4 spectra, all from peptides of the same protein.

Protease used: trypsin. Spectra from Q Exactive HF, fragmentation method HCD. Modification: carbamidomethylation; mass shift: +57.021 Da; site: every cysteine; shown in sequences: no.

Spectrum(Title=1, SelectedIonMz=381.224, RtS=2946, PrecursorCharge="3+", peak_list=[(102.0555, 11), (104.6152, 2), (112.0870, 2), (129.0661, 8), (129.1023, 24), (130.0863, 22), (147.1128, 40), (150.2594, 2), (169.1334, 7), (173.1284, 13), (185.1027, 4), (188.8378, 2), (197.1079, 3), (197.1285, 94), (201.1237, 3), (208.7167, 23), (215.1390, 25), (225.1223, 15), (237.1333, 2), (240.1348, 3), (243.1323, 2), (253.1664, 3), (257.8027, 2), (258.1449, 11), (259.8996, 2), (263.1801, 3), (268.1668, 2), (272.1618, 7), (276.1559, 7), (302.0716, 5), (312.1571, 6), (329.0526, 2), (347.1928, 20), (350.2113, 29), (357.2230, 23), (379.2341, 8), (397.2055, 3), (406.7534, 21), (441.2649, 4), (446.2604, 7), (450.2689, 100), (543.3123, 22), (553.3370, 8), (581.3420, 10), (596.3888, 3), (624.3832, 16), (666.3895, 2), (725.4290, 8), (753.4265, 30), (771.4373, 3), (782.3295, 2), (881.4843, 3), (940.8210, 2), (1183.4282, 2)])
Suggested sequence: ELSLRPVAEK
Confidence: almost certain
Peak annotations: 147.1128 = y1 +K; 276.1559 = y2 +E; 347.1928 = y3 +A; 446.2604 = y4 +V; 543.3123 = y5 +P; 272.1618 = y5²⁺; 350.2113 = y6²⁺ +R; 406.7534 = y7²⁺ +L; 450.2689 = y8²⁺ +S; 243.1323 = b2 +EL; 129.1023 = y1-H2O; 130.0863 = y1-NH3; 258.1449 = y2-H2O; 441.2649 = y8-H2O²⁺; 225.1223 = b2-H2O; 312.1571 = b3-H2O; 581.3420 = b5-H2O; 102.0555 = a1; 215.1390 = a2; 169.1334 = int(PV-CO); 173.1284 = int(LS-CO); 197.1285 = int(PV); 201.1237 = int(LS); 268.1668 = int(PVA); 357.2230 = int(SLR); 397.2055 = int(PVAE); 112.0870 = imm R-NH3

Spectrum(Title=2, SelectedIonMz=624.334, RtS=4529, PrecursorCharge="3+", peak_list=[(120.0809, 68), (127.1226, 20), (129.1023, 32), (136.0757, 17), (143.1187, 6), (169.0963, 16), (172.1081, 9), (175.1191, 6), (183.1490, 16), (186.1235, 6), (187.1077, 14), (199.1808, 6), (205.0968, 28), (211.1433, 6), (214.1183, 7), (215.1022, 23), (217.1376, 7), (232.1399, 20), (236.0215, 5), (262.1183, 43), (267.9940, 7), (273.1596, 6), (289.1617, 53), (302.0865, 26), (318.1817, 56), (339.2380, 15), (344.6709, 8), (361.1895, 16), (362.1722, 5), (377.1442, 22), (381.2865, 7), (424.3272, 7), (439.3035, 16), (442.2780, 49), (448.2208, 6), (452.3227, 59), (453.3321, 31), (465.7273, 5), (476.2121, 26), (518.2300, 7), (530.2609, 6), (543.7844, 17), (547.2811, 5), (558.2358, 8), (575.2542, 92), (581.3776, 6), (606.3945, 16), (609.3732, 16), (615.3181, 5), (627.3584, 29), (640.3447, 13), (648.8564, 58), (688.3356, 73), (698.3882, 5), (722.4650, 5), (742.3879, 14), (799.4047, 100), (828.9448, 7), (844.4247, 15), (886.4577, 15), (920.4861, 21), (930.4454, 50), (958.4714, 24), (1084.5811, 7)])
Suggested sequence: VDFNVPIKNGVIGNDNR
Confidence: highly likely
Peak annotations: 175.1191 = y1 +R; 289.1617 = y2 +N; 518.2300 = y4 +ND; 575.2542 = y5 +G; 688.3356 = y6 +I; 344.6709 = y6²⁺; 844.4247 = y8 +GV; 958.4714 = y9 +N; 543.7844 = y10²⁺ +K; 698.3882 = y13²⁺ +VPI; 828.9448 = y15²⁺ +FN; 886.4577 = y16²⁺ +D; 215.1022 = b2 +VD; 362.1722 = b3 +F; 476.2121 = b4 +N; 1084.5811 = b10; 187.1077 = a2; 448.2208 = a4; 339.2380 = int(PIK); 361.1895 = int(FNV); 377.1442 = int(DFN); 609.3732 = int(PIKNGV); 120.0809 = imm F

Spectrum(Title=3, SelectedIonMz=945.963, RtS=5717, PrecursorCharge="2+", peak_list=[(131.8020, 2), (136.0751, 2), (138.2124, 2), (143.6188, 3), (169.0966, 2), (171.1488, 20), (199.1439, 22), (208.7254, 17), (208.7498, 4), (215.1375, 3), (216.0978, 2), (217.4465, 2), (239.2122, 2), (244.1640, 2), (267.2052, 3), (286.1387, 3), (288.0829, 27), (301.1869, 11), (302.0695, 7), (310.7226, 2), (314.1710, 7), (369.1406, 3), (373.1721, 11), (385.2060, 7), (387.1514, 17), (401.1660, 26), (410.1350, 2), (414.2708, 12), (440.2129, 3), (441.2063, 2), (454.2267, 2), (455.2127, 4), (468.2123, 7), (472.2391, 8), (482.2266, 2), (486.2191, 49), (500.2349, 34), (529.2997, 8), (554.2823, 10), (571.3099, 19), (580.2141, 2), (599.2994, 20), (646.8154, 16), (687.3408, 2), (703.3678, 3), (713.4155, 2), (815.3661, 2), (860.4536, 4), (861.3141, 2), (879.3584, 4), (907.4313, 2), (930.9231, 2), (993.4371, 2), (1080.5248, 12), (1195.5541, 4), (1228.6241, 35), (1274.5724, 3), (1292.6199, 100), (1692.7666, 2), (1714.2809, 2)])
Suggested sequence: VVDGDIPDGYM(+15.99)ALDIGPK
Confidence: almost certain
Peak annotations: 244.1640 = y2 +PK; 301.1869 = y3 +G; 414.2708 = y4 +I; 529.2997 = y5 +D; 713.4155 = y7 +AL; 860.4536 = y8 +M(+15.99); 1080.5248 = y10 +GY; 1195.5541 = y11 +D; 1292.6199 = y12 +P; 646.8154 = y12²⁺; 703.3678 = y13²⁺ +I; 1692.7666 = y16 +DGD; 199.1439 = b2 +VV; 314.1710 = b3 +D; 486.2191 = b5 +GD; 599.2994 = b6 +I; 1228.6241 = y12-CH4SO; 468.2123 = b5-H2O; 171.1488 = a2; 571.3099 = a6; 286.1387 = int(GDI); 288.0829 = int(DGD); 387.1514 = int(VDGD); 401.1660 = int(DGDI); 136.0751 = imm Y

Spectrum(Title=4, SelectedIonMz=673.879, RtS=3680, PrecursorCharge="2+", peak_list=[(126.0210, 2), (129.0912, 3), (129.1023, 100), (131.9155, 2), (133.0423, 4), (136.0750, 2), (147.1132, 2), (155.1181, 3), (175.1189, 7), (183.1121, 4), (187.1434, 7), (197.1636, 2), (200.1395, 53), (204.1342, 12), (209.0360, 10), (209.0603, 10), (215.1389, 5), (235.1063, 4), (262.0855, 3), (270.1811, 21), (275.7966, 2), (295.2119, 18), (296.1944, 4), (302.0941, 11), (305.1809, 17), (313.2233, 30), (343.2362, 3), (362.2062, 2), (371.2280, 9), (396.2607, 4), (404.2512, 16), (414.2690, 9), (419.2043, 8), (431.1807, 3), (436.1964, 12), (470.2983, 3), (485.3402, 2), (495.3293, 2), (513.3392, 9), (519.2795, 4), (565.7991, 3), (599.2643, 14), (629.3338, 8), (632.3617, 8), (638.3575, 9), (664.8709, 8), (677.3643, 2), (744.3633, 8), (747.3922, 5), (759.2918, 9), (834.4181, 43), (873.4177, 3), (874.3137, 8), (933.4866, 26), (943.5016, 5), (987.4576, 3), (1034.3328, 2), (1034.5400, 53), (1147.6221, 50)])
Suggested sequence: AKLTVSDLDVTGK
Confidence: almost certain
Peak annotations: 147.1132 = y1 +K; 204.1342 = y2 +G; 305.1809 = y3 +T; 404.2512 = y4 +V; 519.2795 = y5 +D; 632.3617 = y6 +L; 747.3922 = y7 +D; 834.4181 = y8 +S; 933.4866 = y9 +V; 1034.5400 = y10 +T; 1147.6221 = y11 +L; 638.3575 = y12²⁺ +K; 200.1395 = b2 +AK; 313.2233 = b3 +L; 414.2690 = b4 +T; 513.3392 = b5 +V; 943.5016 = b9; 129.1023 = y1-H2O; 565.7991 = y11-NH3²⁺; 183.1121 = b2-NH3; 295.2119 = b3-H2O; 296.1944 = b3-NH3; 396.2607 = b4-H2O; 495.3293 = b5-H2O; 664.8709 = p-H2O²⁺; 187.1434 = int(LT-CO); 215.1389 = int(LT); 343.2362 = int(KLT); 431.1807 = int(SDLD)

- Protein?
  Phosphoglycerate kinase (pgk, A0A3Q8C902, Liquorilactobacillus hordei).

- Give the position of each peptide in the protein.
  AKLTVSDLDVTGK (2-14), VDFNVPIKNGVIGNDNR (20-36), ELSLRPVAEK (71-80), VVDGDIPDGYMALDIGPK (283-300).

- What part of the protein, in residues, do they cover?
  Coverage by residue: 58 of 396 (15%).